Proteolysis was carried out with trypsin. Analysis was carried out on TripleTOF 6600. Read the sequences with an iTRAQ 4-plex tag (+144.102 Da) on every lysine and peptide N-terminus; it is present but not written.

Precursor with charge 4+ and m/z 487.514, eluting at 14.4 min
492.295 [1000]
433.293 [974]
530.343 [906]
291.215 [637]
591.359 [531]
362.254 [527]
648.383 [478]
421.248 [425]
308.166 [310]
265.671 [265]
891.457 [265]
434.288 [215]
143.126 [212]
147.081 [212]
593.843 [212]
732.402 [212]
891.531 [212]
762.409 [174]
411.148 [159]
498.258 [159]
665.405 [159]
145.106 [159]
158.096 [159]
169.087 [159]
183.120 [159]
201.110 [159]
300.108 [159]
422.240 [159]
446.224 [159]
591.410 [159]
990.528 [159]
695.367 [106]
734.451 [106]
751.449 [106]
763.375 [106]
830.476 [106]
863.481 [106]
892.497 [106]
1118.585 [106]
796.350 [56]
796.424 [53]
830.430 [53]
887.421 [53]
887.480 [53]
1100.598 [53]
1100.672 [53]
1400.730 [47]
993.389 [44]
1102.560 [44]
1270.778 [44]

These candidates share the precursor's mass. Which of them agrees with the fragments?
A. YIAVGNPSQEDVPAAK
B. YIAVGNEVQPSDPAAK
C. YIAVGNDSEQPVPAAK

Answer: B

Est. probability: 0.99
Peaks accounted for: y1 291.215, y2 362.254, y3 433.293, y4 530.343, y4++ 265.671, y6 732.402, b1 308.166, b2 421.248, b3 492.295, b4 591.359, b5 648.383, b6 762.409, b7 891.457, b8 990.528, b9 1118.585, b9-H2O 1100.598, b12-NH3 1400.730, a7 863.481, whole tag 145.106